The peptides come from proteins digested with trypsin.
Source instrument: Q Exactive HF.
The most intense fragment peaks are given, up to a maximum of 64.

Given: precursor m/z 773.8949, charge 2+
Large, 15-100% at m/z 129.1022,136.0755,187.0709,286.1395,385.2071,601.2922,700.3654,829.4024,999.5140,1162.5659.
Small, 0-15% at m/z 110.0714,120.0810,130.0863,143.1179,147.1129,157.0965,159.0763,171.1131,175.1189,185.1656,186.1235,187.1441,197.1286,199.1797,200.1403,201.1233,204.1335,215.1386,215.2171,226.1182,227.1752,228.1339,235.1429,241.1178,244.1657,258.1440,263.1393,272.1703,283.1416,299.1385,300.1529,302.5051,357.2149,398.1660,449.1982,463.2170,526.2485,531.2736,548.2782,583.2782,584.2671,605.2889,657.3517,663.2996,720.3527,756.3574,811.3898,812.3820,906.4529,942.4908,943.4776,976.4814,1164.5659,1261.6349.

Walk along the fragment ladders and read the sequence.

With m/z 773.8949 and charge 2+, the precursor has a neutral mass of 1545.775 Da.

y series, reading in from the C-terminus, initial value water plus a proton (19.018):
y1 147.1129: +128.0951 = K
y2 204.1335: +57.0206 = G
y 601.2922: +397.1587 = an unassigned stretch
y 700.3654: +99.0732 = V
y 829.4024: +129.0370 = E
y 942.4908: +113.0884 = L/I
y 999.5140: +57.0232 = G
y 1162.5659: +163.0519 = Y
y 1261.6349: +99.0690 = V
From: last y ion; to: whole peptide (MH+); difference: 285.15 = a gap (could be E + R, or V + W, in either order)

From the N-terminus, the b series, with one proton (1.007) as its origin:
b 187.0709: +186.0636 = a gap (could be W, or A + D, or E + G, in either order)
b 286.1395: +99.0686 = V
b 385.2071: +99.0676 = V
b 548.2782: +163.0711 = Y
b 605.2889: +57.0107 = G

These singly charged ions give only part of the sequence: <gap 186.0636>VVYGLEV<gap 397.1587>GK. Mass does not tell L from I, so L stands for either.

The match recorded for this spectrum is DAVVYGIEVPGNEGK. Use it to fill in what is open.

186.0636 Da is DA, whose residues add up to 186.064.
397.1587 Da is PGNE, whose residues add up to 397.160.
Whole peptide: calculated 1545.767 Da, measured 1545.775.

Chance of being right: 0.99
Labelled peaks: 147.1129 y1 +K, 204.1335 y2 +G, 601.2922 y6, 700.3654 y7 +V, 829.4024 y8 +E, 942.4908 y9 +I, 999.5140 y10 +G, 1162.5659 y11 +Y, 1261.6349 y12 +V, 187.0709 b2 +DA, 286.1395 b3 +V, 385.2071 b4 +V, 548.2782 b5 +Y, 605.2889 b6 +G, 129.1022 y1-H2O, 130.0863 y1-NH3, 186.1235 y2-H2O, 583.2782 y6-H2O, 584.2671 y6-NH3, 811.3898 y8-H2O, 812.3820 y8-NH3, 159.0763 a2, 258.1440 a3, 357.2149 a4, 143.1179 internal AV-CO, 171.1131 internal AV, 197.1286 internal VP, 235.1429 internal VY-CO, 263.1393 internal VY, 300.1529 internal GIE, 398.1660 internal PGNE, 463.2170 internal YGIE, 136.0755 imm. Y